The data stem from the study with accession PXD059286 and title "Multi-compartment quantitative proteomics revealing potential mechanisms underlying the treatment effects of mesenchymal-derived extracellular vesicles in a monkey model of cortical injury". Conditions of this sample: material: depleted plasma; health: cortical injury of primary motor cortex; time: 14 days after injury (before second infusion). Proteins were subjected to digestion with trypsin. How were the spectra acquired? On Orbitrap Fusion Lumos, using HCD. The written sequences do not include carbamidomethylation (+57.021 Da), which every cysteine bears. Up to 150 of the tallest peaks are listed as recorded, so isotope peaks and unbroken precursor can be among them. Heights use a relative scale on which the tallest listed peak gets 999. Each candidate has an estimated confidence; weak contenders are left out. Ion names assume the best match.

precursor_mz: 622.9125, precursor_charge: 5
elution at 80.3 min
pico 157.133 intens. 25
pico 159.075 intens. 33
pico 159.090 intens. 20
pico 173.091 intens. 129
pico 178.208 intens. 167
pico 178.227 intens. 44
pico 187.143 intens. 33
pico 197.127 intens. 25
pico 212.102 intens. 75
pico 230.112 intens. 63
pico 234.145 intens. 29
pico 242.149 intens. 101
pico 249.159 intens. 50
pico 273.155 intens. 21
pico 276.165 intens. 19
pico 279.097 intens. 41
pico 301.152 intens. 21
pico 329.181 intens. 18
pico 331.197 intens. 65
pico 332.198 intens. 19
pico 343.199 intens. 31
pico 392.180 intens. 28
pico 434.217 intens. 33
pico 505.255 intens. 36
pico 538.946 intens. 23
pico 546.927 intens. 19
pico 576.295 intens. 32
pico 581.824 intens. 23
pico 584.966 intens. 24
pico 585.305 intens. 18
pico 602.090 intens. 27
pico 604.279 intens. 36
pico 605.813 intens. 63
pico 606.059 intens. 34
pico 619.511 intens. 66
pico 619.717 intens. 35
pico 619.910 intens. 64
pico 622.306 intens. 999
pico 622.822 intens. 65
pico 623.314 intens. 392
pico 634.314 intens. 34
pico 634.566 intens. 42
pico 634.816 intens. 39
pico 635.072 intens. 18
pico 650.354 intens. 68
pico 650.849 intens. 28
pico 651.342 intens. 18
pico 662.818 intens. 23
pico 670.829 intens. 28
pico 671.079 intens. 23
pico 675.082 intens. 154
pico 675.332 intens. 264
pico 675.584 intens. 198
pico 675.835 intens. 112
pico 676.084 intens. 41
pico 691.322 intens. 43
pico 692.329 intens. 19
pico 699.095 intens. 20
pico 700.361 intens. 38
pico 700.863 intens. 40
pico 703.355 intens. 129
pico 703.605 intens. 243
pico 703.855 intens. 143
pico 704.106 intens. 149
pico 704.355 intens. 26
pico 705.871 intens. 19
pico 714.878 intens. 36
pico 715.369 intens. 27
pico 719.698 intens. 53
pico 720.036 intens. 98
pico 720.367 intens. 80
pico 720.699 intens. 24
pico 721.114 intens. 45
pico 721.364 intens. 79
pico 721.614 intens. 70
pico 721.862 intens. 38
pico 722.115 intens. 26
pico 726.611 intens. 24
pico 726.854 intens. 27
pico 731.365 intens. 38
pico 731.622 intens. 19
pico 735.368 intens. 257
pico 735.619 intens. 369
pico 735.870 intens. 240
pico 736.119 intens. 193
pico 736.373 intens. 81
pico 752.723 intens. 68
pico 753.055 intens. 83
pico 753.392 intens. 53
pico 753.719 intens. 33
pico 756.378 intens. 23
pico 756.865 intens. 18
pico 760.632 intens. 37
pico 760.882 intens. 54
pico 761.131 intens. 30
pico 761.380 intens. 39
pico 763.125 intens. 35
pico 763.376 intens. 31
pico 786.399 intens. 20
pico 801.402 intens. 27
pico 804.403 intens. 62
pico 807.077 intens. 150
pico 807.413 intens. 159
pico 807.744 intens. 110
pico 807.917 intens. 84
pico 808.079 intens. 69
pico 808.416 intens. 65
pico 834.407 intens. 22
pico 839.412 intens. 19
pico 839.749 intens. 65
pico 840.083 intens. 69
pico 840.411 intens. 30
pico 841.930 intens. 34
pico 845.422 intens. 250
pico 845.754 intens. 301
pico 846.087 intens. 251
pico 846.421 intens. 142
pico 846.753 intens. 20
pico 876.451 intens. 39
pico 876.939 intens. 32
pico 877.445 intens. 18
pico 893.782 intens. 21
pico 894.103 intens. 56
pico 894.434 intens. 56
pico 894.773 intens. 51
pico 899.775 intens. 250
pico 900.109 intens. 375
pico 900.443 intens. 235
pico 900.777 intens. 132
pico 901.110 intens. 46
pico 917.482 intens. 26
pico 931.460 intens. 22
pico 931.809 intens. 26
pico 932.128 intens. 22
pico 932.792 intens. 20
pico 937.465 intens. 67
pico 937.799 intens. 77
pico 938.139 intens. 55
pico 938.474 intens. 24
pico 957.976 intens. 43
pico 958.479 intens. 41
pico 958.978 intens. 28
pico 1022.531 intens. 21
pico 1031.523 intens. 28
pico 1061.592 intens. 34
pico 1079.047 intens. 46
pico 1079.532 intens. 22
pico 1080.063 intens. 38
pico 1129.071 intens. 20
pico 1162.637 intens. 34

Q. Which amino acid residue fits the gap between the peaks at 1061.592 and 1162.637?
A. The gap equals 101.045 and corresponds to threonine (T), which has a residue mass of 101.048.

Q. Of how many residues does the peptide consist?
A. 27 residues.

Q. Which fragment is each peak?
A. 234.145 [y2+], 1061.592 [y10+], 1162.637 [y11+], 581.824 [y11++], 650.354 [y12++], 714.878 [y13++], 538.946 [y14+++], 876.451 [y15++], 957.976 [y16++], 1079.047 [y18++], 719.698 [y18+++], 752.723 [y19+++], 807.077 [y20+++], 845.422 [y21+++], 899.775 [y22+++], 937.465 [y23+++], 173.091 [b2+], 230.112 [b3+], 301.152 [b4+], 705.871 [y13-H2O++], 212.102 [b3-H2O+], 273.155 [a4+], 619.511 [precursor-NH3^5], 242.149 [int. GAL], 343.199 [int. TGAL], 392.180 [int. LYD], 159.090 [immonium W], 619.717 [precursor-NH3^5 isotope], 720.036 [y18+++ isotope], 720.367 [y18+++ 2nd isotope], 720.699 [y18+++ 3rd isotope], 753.055 [y19+++ isotope], 753.392 [y19+++ 2nd isotope], 807.413 [y20+++ isotope], 807.744 [y20+++ 2nd isotope], 808.079 [y20+++ 3rd isotope], 845.754 [y21+++ isotope], 846.087 [y21+++ 2nd isotope], 846.421 [y21+++ 3rd isotope], 900.109 [y22+++ isotope], 900.443 [y22+++ 2nd isotope], 900.777 [y22+++ 3rd isotope], 937.799 [y23+++ isotope], 938.139 [y23+++ 2nd isotope], 938.474 [y23+++ 3rd isotope], 958.479 [y16++ isotope], 958.978 [y16++ 2nd isotope]

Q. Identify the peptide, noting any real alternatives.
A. {"ATGALYDYVNKYHWEHTGLTLREASSK": "near certain, 99%"}

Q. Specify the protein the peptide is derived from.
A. Apolipoprotein B-100 (APOB, F7CEU1), residues 4069 to 4095; number of other genes with the same peptide: 1.

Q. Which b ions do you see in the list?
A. b2, b3 and b4.

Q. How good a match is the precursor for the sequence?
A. The calculated m/z is 622.9124, so the error is +0.1 ppm.